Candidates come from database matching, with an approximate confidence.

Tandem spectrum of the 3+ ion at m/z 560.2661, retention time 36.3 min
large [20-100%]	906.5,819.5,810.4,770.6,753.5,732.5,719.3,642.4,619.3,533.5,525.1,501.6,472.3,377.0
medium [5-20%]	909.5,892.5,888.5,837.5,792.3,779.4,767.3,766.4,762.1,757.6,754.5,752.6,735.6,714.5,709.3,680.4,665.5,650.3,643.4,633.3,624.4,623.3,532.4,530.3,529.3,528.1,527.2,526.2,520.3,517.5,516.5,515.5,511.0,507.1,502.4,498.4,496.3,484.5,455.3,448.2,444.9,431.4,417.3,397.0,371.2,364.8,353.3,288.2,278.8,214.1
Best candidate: (fo)-KYNTDC(cam)VQGLTHSK
Assignment confidence: 0.60
Not ruled out: K(fo)YNTDC(cam)VQGLTHSK (confidence 0.25)
Identified fragments for the leading candidate: 353.3 is y3-H2O; 371.2 is y3; 455.3 is b7^2 or y4-NH3; 472.3 is y4; 515.5 is y9^2; 623.3 is y11^2; 624.4 is y6-H2O; 633.3 is b5-NH3; 642.4 is y6; 643.4 is y6 M+1; 650.3 is b5; 680.4 is y12^2; 762.1 is y13^2; 770.6 is y7; 792.3 is b6-H2O; 810.4 is b6; 909.5 is b7

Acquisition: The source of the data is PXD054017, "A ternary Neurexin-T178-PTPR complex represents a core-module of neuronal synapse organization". The study's record names Mus musculus and Rattus norvegicus. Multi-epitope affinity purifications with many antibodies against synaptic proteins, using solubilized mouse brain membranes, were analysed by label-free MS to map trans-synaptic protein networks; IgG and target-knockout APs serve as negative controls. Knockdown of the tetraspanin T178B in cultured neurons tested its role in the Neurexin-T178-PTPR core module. Sample details: material: brain membrane fraction; treatment: affinity purification with anti-GBRA1; method: Orbitrap Elite, CID top10. Enzyme: trypsin. Fragments were measured at unit resolution, so match them within 0.5 m/z.